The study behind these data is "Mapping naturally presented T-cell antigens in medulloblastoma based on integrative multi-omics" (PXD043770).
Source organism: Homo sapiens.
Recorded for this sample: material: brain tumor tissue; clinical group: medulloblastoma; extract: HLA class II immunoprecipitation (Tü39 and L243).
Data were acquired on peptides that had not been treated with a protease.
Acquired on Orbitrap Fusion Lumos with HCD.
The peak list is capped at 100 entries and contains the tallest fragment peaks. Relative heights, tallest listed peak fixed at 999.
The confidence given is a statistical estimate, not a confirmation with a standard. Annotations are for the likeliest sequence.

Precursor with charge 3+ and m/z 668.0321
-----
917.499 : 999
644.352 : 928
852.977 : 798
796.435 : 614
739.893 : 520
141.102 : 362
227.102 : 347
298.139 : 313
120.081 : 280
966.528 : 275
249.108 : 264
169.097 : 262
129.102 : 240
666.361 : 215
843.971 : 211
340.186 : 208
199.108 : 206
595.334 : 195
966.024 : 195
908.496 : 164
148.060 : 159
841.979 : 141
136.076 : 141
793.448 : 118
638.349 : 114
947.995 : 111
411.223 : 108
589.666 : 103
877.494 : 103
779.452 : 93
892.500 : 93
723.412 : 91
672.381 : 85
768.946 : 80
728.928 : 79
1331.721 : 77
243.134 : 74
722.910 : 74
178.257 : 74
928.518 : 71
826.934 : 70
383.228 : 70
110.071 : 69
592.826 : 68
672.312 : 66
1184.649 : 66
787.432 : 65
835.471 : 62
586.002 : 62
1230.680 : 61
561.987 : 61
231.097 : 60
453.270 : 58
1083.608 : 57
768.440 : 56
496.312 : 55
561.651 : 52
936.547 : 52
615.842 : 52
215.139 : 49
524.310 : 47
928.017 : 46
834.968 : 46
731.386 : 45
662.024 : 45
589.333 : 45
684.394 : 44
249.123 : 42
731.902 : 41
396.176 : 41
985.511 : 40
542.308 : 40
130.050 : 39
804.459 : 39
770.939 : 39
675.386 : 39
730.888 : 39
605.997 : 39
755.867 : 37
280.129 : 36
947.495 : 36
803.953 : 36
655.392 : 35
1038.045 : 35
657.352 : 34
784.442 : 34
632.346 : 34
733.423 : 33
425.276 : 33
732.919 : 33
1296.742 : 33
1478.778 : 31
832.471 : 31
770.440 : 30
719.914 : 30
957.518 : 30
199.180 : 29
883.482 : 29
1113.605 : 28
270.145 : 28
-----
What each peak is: y15++ = 917.499, y16+++ = 644.352, y14++ = 852.977, y13++ = 796.435, y12++ = 739.893, a2 = 141.102, internal PE = 227.102, b3 = 298.139, immonium F = 120.081, y16++ 13C = 966.528, y2 = 249.108, b2 = 169.097, y11++ = 666.361, y14-H2O++ = 843.971, internal PEL = 340.186, internal PE-CO = 199.108, y16++ = 966.024, y15-H2O++ = 908.496, y1 = 148.060, immonium Y = 136.076, b4 = 411.223, b15++ = 877.494, b13++ 13C = 768.946, y11 = 1331.721, internal EL = 243.134, b16++ 13C = 928.518, a4 = 383.228, y10++ = 592.826, y10 = 1184.649, y13-H2O++ = 787.432, y2-H2O = 231.097, internal PELL = 453.270, b13++ = 768.440, a5 = 496.312, internal EL-CO = 215.139, b5 = 524.310, b16++ = 928.017, y12-NH3++ = 731.386, parent-H2O+++ = 662.024, internal FT = 249.123, y3 = 396.176, y8 = 985.511, y1-H2O = 130.050, b14++ 13C = 804.459, y12-H2O++ = 730.888, b3-H2O = 280.129, b14++ = 803.953, y11-H2O++ = 657.352, b12++ 13C = 733.423, b12++ = 732.919, y12 = 1478.778, y16-NH3++ = 957.518, y9 = 1113.605, a3 = 270.145
Ranking:
1. APELLFFAKRYKAAFTE (99%)
Calculated mass: 2001.0724 Da
Precursor error: +1.0 ppm
Explained intensity: 75%
Bond coverage: 14 of 16
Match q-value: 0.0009
Source protein: Albumin (ALB, P02768)
Organism: Homo sapiens
Residues whose order the peaks leave open: R10-K12